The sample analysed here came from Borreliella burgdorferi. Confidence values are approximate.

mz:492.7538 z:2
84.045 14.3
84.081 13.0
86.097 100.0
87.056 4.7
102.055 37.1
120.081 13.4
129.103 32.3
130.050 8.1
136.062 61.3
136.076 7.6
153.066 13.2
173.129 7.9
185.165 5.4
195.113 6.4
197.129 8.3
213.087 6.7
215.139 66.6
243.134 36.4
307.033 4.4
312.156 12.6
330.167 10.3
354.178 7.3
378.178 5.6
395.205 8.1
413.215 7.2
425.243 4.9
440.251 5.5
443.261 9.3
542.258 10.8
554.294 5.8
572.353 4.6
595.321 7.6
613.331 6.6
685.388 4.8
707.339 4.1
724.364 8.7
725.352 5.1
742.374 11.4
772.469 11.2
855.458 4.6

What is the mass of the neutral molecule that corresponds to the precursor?
983.493 Da = 2 × (m/z − 1.00728).

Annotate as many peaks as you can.
84.05 E-H2O immonium, 84.08 K-NH3 immonium, 86.10 L/I immonium, 102.06 a1+, 215.14 a2+, 243.13 b2+, 312.16 b3-H2O+, 330.17 b3+, 554.29 y4+, 724.36 y6-H2O+, 725.35 y6-NH3+, 742.37 y6+, 855.46 y7+

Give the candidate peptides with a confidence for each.
* EISTKILT(ph): almost certain, 98%

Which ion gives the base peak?
The m/z 86.097 peak is L/I immonium, meaning the immonium ion of leucine or isoleucine.

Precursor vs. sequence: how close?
-1.0 ppm, based on a calculated m/z of 492.7543.